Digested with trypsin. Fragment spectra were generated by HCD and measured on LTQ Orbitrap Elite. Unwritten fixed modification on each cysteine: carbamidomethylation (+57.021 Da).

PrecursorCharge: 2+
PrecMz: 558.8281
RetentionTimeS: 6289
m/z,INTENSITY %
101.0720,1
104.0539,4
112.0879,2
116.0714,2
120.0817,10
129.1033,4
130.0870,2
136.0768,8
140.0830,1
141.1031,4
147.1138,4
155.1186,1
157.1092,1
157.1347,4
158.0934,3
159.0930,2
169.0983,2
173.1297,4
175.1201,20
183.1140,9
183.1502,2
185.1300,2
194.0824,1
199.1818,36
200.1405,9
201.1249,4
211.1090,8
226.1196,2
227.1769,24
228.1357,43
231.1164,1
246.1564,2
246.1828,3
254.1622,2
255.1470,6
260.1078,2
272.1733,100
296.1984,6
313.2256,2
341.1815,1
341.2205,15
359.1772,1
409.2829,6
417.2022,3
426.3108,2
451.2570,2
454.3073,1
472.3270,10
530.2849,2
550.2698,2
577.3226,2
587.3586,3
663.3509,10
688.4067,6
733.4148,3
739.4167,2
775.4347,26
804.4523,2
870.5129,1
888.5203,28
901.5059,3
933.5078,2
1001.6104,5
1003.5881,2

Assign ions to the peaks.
{"112.0879": "Imm-R-NH3", "136.0768": "Imm-Y", "157.1092": "y1-H2O", "158.0934": "y1-NH3", "175.1201": "y1", "199.1818": "internal LI-CO", "200.1405": "a2", "211.1090": "b2-NH3", "227.1769": "internal LI", "228.1357": "b2", "254.1622": "y2-H2O", "255.1470": "y2-NH3", "272.1733": "y2", "313.2256": "a3", "341.2205": "b3", "426.3108": "a4", "454.3073": "b4", "550.2698": "y4", "663.3509": "y5"}

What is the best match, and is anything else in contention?
LNLILYDPR
How sure: 98%
Other candidates: n/a

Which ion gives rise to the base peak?
That peak, m/z 272.1733, is y2: the last 2 residues (PR), charge 1+.

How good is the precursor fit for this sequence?
The calculated m/z is 558.8242, so the error is +6.9 ppm.

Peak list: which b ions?
b2, b3 and b4.